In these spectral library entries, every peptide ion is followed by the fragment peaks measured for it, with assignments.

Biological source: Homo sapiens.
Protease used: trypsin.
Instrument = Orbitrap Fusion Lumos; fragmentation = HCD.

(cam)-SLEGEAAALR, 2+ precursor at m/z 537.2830
	102.054 2 <E immonium>
	117.065 7 <a1>
	120.080 1
	129.102 1
	136.075 2
	144.076 3
	145.096 3
	147.112 1
	157.133 5 <internal-AL-CO>
	173.091 4 <internal-EA-CO>
	173.127 1
	175.118 4 <y1>
	185.127 11 <internal-AL>
	199.179 1
	200.138 1
	201.086 2 <internal-EA>
	201.122 2
	212.138 9
	213.122 4
	214.117 2 <internal-AAA>
	229.117 1
	230.149 70 <a2>
	240.133 8 <b2-H2O>
	243.133 2 <internal-LE>
	254.149 3
	256.164 2 <internal-AAL>
	258.143 23 <b2>
	276.154 1
	288.201 2 <y2>
	299.060 3
	342.164 2
	359.238 4 <y3>
	369.139 1
	387.185 7 <b3>
	416.035 1
	430.275 6 <y4>
	444.206 2 <b4>
	446.270 1
	462.217 5
	465.254 1 <y9²⁺>
	487.768 2
	498.337 2
	501.311 12 <y5>
	504.105 1
	528.285 2
	573.248 1 <b5>
	575.300 5
	585.368 3
	630.353 6 <y6>
	632.365 2
	686.415 5
	687.374 48 <y7>
	702.338 1
	798.406 7 <y8-H2O>
	802.425 12
	815.456 6
	816.415 100 <y8>
	880.357 1
	889.467 8
	901.492 7
	914.524 1
	929.498 5 <y9>
Match probability: 0.85